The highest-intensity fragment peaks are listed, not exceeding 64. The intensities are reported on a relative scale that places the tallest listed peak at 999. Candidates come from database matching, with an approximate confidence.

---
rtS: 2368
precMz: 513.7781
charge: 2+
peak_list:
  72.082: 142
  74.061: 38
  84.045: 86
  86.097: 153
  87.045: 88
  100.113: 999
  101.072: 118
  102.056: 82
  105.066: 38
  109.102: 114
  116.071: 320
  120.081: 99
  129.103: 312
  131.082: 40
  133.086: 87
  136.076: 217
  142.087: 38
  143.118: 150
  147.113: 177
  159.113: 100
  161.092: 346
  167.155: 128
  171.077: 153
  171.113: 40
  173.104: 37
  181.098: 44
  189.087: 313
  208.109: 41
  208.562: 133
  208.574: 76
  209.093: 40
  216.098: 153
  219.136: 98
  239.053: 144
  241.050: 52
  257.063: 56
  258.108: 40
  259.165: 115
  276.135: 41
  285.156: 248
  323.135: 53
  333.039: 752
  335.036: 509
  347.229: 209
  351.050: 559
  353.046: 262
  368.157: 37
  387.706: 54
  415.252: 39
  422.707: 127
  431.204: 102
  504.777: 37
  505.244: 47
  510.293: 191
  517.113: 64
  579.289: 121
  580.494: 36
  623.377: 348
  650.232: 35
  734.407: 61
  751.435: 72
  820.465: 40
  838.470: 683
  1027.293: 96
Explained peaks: 147.113 y1 +K | 347.229 y3 +TV | 510.293 y4 +Y | 623.377 y5 +L | 751.435 y6 +Q | 838.470 y7 +S | 189.087 b2 +ST | 129.103 y1-H2O | 734.407 y6-NH3 | 820.465 y7-H2O | 171.077 b2-H2O | 258.108 b3-H2O | 161.092 a2 | 504.777 p-H2O++ | 72.082 imm. V | 74.061 imm. T | 84.045 imm. Q-NH3 | 86.097 imm. L/I | 101.072 imm. Q | 136.076 imm. Y
Peptide: STSQLYTVK
Confidence in the match: 0.99
Modified residues: none; Chemical formula: C45H75N11O16; Theoretical neutral mass: 1025.5393 Da; Share of listed intensity explained: 37%; Cleavages seen: 6 of 8; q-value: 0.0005; Protein match: Delta(14)-sterol reductase LBR (LBR, Q14739); Residues: 32-40; Neutral mass: 1025.542 Da

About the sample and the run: Biological source: Homo sapiens. Sample details: material: lung tumor tissue; clinical group: non-small cell lung carcinoma; extract: MHC class I immunoprecipitation (W6/32), eluted peptides. Keep in mind that nobody digested this sample with a protease before measuring it. For these measurements the instrument was orbitrap.